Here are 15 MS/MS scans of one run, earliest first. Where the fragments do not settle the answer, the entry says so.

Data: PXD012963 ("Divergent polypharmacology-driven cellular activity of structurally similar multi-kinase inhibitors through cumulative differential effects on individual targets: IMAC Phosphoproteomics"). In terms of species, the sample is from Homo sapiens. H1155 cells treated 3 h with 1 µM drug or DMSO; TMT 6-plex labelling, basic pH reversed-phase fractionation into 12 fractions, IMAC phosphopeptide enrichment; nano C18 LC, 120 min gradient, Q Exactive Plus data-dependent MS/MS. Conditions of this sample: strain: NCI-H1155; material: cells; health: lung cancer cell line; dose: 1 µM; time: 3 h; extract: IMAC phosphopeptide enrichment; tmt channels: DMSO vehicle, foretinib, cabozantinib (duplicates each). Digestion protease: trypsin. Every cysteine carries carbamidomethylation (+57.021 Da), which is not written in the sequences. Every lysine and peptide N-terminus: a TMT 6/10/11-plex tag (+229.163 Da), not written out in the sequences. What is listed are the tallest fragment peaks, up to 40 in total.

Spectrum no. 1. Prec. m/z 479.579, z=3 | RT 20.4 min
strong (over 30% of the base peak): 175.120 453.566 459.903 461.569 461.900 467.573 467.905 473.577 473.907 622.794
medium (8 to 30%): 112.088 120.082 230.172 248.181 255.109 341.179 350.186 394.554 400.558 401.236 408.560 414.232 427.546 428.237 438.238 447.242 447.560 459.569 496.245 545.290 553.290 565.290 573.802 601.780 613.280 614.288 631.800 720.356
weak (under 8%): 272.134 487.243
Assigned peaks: {"175.120": "y1", "401.236": "b3", "720.356": "b6", "496.245": "b8(2+)", "272.134": "y2-18", "428.237": "y3-18", "350.186": "y5-18(2+)", "487.243": "b8-18(2+)", "565.290": "b9-18(2+)", "473.577": "precursor-18(3+)", "473.907": "precursor-17(3+)", "112.088": "imm. R-17", "120.082": "imm. F", "230.172": "intact tag"}
Leading candidate: GGGFGDRDRDR (prob. 0.65); alternatively anything else (prob. 0.35)

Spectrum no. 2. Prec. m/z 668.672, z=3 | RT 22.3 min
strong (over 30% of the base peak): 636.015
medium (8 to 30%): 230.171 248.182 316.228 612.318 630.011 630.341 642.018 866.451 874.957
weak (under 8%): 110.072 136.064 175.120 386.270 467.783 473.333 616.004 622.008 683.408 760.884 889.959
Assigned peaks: {"175.120": "y1", "316.228": "y3(2+)", "467.783": "y6(2+)", "612.318": "y8(2+)", "386.270": "b1", "760.884": "y11-98(2+)", "683.408": "b4-98", "866.451": "b11-98(2+)", "636.015": "precursor-98(3+)", "230.171": "intact tag"}
Leading candidate: RLS[+79.9663]DCESTDVKR (prob. 0.75); alternatively anything else (prob. 0.25)

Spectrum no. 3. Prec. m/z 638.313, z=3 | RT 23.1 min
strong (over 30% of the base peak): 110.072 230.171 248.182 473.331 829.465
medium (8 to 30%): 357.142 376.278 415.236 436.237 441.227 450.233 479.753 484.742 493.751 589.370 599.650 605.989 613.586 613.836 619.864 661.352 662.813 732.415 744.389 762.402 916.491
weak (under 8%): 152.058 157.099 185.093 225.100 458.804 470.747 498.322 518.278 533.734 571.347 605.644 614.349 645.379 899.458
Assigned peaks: {"376.278": "y1", "473.331": "y2", "645.379": "y4", "732.415": "y5", "829.465": "y6", "415.236": "y6(2+)", "916.491": "y7", "518.278": "y8-18(2+)", "661.352": "b4-98", "762.402": "b5-98", "899.458": "b6-98", "450.233": "b6-98(2+)", "493.751": "b7-98(2+)", "533.734": "b7-18(2+)", "157.099": "int(SP-28)", "185.093": "int(SP)", "225.100": "int(HS)", "357.142": "int(PSGD)", "110.072": "imm. H", "230.171": "intact tag"}
Leading candidate: S[+79.9663]QSFTHSPSGDPK (prob. 0.55); alternatively SQS[+79.9663]FTHSPSGDPK (prob. 0.30); alternatively SQSFT[+79.9663]HSPSGDPK (prob. 0.10)

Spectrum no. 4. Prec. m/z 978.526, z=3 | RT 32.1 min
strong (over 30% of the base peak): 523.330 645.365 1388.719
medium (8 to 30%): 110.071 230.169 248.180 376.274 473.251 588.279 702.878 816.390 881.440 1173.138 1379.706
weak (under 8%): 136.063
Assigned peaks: {"376.274": "y1", "523.330": "y7(2+)", "645.365": "y9(2+)", "702.878": "y10(2+)", "473.251": "b2", "588.279": "b3", "816.390": "b5", "230.169": "intact tag"}
Leading candidate: QDDIDLQKDDEDTREALVK (prob. 0.90)
Monoisotopic mass: 2932.5598 Da
Bonds covered: 7 of 18
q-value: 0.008
Order not shown by the fragments: Q1-D2, I4-D5, L6-D9, E11-D12, T13-V18

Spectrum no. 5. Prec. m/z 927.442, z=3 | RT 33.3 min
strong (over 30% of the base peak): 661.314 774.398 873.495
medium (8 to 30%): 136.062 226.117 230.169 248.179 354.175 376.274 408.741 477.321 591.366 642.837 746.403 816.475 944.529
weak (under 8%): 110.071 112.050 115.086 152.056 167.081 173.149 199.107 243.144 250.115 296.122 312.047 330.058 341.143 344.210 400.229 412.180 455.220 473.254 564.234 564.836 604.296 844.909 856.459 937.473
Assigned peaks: {"376.274": "y1", "477.321": "y2", "591.366": "y3", "816.475": "y5", "408.741": "y5(2+)", "873.495": "y6", "944.529": "y7", "642.837": "y10(2+)", "344.210": "b1", "473.254": "b2", "604.296": "b3", "661.314": "b4", "774.398": "b5", "400.229": "y5-17(2+)", "746.403": "a5", "226.117": "int(PQ)", "341.143": "int(PEN)", "354.175": "int(PQQ)", "412.180": "int(PENA)", "455.220": "int(PQQT)", "230.169": "intact tag"}
Leading candidate: NEMGIPQQTTS[+79.9663]PENAGPQNTK (prob. 0.75); alternatively NEMGIPQQTT[+79.9663]SPENAGPQNTK (prob. 0.10); alternatively NEMGIPQQT[+79.9663]TSPENAGPQNTK (prob. 0.10)

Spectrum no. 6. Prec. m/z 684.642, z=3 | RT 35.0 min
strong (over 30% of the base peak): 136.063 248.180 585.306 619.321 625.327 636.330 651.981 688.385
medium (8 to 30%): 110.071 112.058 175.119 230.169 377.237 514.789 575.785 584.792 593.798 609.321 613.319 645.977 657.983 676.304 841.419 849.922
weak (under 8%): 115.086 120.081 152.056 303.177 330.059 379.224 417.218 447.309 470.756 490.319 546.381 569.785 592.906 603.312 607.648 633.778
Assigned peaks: {"175.119": "y1", "303.177": "y2", "417.218": "y3", "585.306": "y5", "633.778": "y11(2+)", "377.237": "b1", "490.319": "b2", "584.792": "y11-98(2+)", "688.385": "b4-98", "514.789": "b7-98(2+)", "651.981": "precursor-98(3+)", "120.081": "imm. F", "230.169": "intact tag"}
Leading candidate: FLES[+79.9663]PSRSSS[+79.9663]PANQR (prob. 0.75); alternatively FLES[+79.9663]PSRSS[+79.9663]SPANQR (prob. 0.10); alternatively FLES[+79.9663]PSRS[+79.9663]SSPANQR (prob. 0.10)

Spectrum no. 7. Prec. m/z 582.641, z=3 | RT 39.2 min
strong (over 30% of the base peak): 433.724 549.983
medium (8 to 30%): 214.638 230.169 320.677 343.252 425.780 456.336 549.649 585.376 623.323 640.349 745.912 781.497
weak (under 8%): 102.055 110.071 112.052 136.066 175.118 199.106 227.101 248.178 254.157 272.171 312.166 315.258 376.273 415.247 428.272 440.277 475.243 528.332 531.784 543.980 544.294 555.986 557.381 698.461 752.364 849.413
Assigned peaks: {"175.118": "y1", "272.171": "y2", "428.272": "y3", "214.638": "y3(2+)", "640.349": "y5", "320.677": "y5(2+)", "433.724": "y7(2+)", "343.252": "b1", "456.336": "b2", "585.376": "b3", "698.461": "b4", "254.157": "y2-18", "623.323": "y5-17", "312.166": "y5-17(2+)", "752.364": "y6-17", "849.413": "y7-17", "475.243": "y8-98(2+)", "531.784": "y9-98(2+)", "781.497": "b5-98", "315.258": "a1", "557.381": "a3", "549.649": "precursor-98(3+)", "199.106": "int(PE-28)", "227.101": "int(PE)", "102.055": "imm. E", "230.169": "intact tag", "549.983": "precursor-98(3+) iso1"}
Leading candidate: ILELT[+79.9663]PEPDRPR as its M+1 isotope (prob. 0.90)
Monoisotopic mass: 1743.9123 Da
Bonds covered: 9 of 11
Order not shown by the fragments: P6-E7, P8-D9

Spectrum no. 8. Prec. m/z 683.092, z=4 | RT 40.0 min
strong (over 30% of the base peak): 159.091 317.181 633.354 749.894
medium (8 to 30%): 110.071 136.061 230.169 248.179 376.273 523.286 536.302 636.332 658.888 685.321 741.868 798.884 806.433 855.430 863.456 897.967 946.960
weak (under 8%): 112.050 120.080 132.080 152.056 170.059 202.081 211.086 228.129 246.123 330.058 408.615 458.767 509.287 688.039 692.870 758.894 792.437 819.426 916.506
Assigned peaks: {"376.273": "y1", "536.302": "y2", "633.354": "y3", "317.181": "y3(2+)", "819.426": "y4", "685.321": "b9(2+)", "741.868": "b10(2+)", "798.884": "b11(2+)", "855.430": "b12(2+)", "458.767": "b6-98(2+)", "523.286": "b7-98(2+)", "636.332": "b9-98(2+)", "692.870": "b10-98(2+)", "749.894": "b11-98(2+)", "806.433": "b12-98(2+)", "863.456": "b13-98(2+)", "946.960": "b14-18(2+)", "202.081": "int(NS)", "110.071": "imm. H", "159.091": "imm. W", "230.169": "intact tag"}
Leading candidate: LNHRPS[+79.9663]EPELNLNSWPCK (prob. 0.99)
Monoisotopic mass: 2728.3562 Da
Bonds covered: 8 of 17
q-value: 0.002
Order not shown by the fragments: L1-E9, N13-S14

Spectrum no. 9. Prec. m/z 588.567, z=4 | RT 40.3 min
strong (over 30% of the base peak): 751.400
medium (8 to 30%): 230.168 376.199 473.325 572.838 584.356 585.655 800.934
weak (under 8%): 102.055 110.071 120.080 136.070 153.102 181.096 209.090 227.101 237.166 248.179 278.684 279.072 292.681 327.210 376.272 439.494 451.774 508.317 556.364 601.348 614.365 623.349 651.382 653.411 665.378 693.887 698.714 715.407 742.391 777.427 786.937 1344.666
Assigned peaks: {"376.272": "y1", "473.325": "y2", "237.166": "y2(2+)", "376.199": "y4(2+)", "451.774": "b3(2+)", "508.317": "b4(2+)", "572.838": "b5(2+)", "601.348": "b6(2+)", "665.378": "b7(2+)", "693.887": "b8(2+)", "800.934": "b10(2+)", "556.364": "y3-98", "278.684": "y3-98(2+)", "653.411": "y4-98", "327.210": "y4-98(2+)", "742.391": "b9-18(2+)", "279.072": "int(PT[+79.9663])", "102.055": "imm. E", "230.168": "intact tag"}
Leading candidate: WEKLEGQGDVPT[+79.9663]PK (prob. 0.99)
Monoisotopic mass: 2350.2542 Da
Bonds covered: 9 of 13
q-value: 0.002
Order not shown by the fragments: W1-K3, D9-V10, P11-T12

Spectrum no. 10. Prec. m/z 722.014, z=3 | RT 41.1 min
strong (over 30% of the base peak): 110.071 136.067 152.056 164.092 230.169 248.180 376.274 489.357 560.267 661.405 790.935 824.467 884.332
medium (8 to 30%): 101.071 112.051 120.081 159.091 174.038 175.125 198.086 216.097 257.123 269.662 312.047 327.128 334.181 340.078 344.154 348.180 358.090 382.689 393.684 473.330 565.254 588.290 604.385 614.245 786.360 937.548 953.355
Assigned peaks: {"376.274": "y1", "489.357": "y2", "604.385": "y3", "661.405": "y4", "824.467": "y5", "937.548": "y6", "884.332": "b5", "560.267": "b3-98", "786.360": "b5-98", "953.355": "b6-18", "198.086": "int(SQ-18)", "216.097": "int(SQ)", "257.123": "int(QQ)", "344.154": "int(SQQ)", "101.071": "imm. Q", "230.169": "intact tag"}
Leading candidate: TCS[+79.9663]PESQQIYGDIK (prob. 0.90); alternatively T[+79.9663]CSPESQQIYGDIK (prob. 0.05)
Monoisotopic mass: 2163.0325 Da
Bonds covered: 7 of 13
Order not shown by the fragments: T1-E5, S6-Q8

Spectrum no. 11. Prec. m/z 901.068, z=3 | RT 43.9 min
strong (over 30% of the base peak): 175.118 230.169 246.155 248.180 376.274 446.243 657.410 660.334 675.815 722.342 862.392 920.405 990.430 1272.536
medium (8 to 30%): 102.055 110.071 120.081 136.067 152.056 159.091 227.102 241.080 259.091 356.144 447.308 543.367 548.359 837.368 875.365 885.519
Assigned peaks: {"175.118": "y1", "246.155": "y2", "722.342": "y6", "837.368": "y7", "675.815": "y11(2+)", "920.405": "y15(2+)", "446.243": "b2", "660.334": "b4", "862.392": "b6", "990.430": "b15(2+)", "102.055": "imm. E", "120.081": "imm. F", "159.091": "imm. W", "230.169": "intact tag"}
Leading candidate: TDVDSDSWSEIREDDEAFEAR (prob. 0.90)
Monoisotopic mass: 2700.1990 Da
Bonds covered: 8 of 20
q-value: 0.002
Order not shown by the fragments: T1-D2, V3-D4, S5-D6, S7-E10, I11-D14, E16-E19

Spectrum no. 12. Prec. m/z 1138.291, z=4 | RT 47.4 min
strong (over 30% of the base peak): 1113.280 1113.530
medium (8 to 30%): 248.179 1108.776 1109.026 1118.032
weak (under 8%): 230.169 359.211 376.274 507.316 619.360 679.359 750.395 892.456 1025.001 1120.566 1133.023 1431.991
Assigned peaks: -
Leading candidate: no confident match

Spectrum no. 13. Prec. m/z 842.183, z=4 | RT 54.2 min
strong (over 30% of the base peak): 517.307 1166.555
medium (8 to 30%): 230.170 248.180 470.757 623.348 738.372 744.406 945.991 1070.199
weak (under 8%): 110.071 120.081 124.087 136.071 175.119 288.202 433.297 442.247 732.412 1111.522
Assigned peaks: {"175.119": "y1", "288.202": "y2", "1111.522": "y10", "945.991": "y14(2+)", "517.307": "b5(2+)", "623.348": "b7(2+)", "738.372": "b9(2+)", "120.081": "imm. F", "230.170": "intact tag"}
Leading candidate: FSPKDPDDDKFFQSAMSICSSLR (prob. 0.90)
Monoisotopic mass: 3364.7040 Da
Bonds covered: 6 of 22
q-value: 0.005
Order not shown by the fragments: F1-D5, P6-D7, K10-Q13, S14-S21

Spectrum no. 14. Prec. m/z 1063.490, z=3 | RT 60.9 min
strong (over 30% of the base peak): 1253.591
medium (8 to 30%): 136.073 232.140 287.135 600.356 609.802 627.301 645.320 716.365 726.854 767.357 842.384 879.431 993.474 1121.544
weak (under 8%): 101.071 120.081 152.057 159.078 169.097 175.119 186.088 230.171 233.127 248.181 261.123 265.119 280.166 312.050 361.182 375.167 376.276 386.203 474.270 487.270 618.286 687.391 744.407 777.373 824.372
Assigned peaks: {"175.119": "y1", "232.140": "y2", "361.182": "y3", "474.270": "y4", "716.365": "y6", "879.431": "y7", "993.474": "y8", "1253.591": "y10", "627.301": "y10(2+)", "842.384": "b6", "487.270": "b3-98", "600.356": "b4-98", "687.391": "b5-98", "767.357": "b5-18", "744.407": "b6-98", "824.372": "b6-18", "1121.544": "b9-98", "159.078": "int(TG)", "169.097": "int(PA)", "186.088": "int(GQ)", "233.127": "int(PY-28)", "261.123": "int(PY)", "265.119": "int(YT)", "287.135": "int(TGQ)", "375.167": "int(PYN)", "386.203": "int(TGQV)", "618.286": "int(PAYTGQ)", "101.071": "imm. Q", "230.171": "intact tag"}
Leading candidate: TSS[+79.9663]ISGPLS[+79.9663]PAYTGQVPYNYNQLEGR (prob. 0.40); alternatively T[+79.9663]SSISGPLS[+79.9663]PAYTGQVPYNYNQLEGR (prob. 0.30); alternatively TS[+79.9663]SISGPLS[+79.9663]PAYTGQVPYNYNQLEGR (prob. 0.25)

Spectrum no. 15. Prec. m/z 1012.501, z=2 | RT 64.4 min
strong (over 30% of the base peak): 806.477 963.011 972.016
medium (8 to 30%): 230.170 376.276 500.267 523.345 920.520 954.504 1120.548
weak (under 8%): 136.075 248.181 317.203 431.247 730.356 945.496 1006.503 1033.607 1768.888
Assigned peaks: {"376.276": "y1", "523.345": "y2", "806.477": "y4", "920.520": "y5", "1033.607": "y6", "317.203": "b1", "431.247": "b2", "500.267": "b3-98", "730.356": "b5-98", "1006.503": "b7-98", "1120.548": "b8-98", "136.075": "imm. Y", "230.170": "intact tag"}
Leading candidate: SNS[+79.9663]TEYLNPWFK (prob. 0.85); alternatively SNST[+79.9663]EYLNPWFK (prob. 0.10)
Monoisotopic mass: 2022.9858 Da
Bonds covered: 7 of 11
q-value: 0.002
Order not shown by the fragments: S3-Y6, P9-W10